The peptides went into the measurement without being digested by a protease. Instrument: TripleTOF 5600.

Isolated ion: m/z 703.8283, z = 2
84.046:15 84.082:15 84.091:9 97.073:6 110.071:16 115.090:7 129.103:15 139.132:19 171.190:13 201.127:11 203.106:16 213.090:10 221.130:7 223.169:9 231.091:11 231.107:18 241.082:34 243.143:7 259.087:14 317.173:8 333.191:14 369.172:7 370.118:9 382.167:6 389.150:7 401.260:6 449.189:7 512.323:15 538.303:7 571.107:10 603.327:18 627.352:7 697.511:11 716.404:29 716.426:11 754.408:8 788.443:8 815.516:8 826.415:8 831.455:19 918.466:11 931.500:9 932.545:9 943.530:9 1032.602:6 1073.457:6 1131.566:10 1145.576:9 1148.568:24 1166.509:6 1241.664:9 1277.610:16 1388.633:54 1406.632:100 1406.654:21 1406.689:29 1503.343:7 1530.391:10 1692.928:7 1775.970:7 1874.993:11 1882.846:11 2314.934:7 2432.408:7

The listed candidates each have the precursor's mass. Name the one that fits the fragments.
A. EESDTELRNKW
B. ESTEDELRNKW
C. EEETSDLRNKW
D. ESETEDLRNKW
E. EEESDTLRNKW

Option C: EEETSDLRNKW. Matched b and y ions stand at 5 for A, 4 for B, 7 for C, 5 for D and 5 for E.

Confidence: 99%
Peak labels: 84.082 = Imm-K-NH3 | 241.082 = b2-H2O | 333.191 = y2 | 370.118 = b3-H2O | 603.327 = y4 | 716.426 = y5 | 831.455 = y6 | 918.466 = y7 | 1148.568 = y9 | 1277.610 = y10 | 1406.654 = p